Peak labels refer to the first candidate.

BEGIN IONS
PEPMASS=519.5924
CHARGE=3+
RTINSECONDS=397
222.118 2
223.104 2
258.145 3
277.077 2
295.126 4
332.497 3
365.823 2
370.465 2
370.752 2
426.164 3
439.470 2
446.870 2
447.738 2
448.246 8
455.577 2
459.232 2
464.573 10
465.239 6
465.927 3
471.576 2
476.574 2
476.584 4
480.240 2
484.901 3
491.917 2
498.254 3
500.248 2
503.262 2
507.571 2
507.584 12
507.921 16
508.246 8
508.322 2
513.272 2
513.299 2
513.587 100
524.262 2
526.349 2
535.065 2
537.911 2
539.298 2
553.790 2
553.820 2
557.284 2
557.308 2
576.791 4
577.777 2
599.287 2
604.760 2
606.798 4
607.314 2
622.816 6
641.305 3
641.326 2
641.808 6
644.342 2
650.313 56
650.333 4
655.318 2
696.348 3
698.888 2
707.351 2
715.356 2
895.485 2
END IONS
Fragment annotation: 258.145 -> b2, 295.126 -> y2, 426.164 -> y3, 448.246 -> y7++, 476.574 -> y12+++, 513.587 -> precursor-H2O+++, 606.798 -> y10++, 622.816 -> b11-H2O++, 641.305 -> y11-H2O++, 641.808 -> y11-NH3++, 650.313 -> y11++, 696.348 -> b12-H2O++, 895.485 -> y7
Leading candidate: EKSGMEGRKKMFE
Estimated confidence: probable
Mods: none
Elemental formula: C65H109N19O21S2
Error: +4.3 ppm
Bonds covered: 6 of 12
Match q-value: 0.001
Protein match: Troponin I, fast skeletal muscle (Tnni2, P13412)
Species: Mus musculus
Measured neutral mass: 1555.755 Da

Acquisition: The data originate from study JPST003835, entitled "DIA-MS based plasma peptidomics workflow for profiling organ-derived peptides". The specimen is from Mus musculus. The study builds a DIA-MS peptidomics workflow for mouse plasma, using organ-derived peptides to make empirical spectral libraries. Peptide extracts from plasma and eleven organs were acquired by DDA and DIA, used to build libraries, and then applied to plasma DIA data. Conditions of this sample: material: muscle; extract: endogenous peptide extract. Digestion: none; peptides measured without protease treatment. Spectra from timsTOF HT.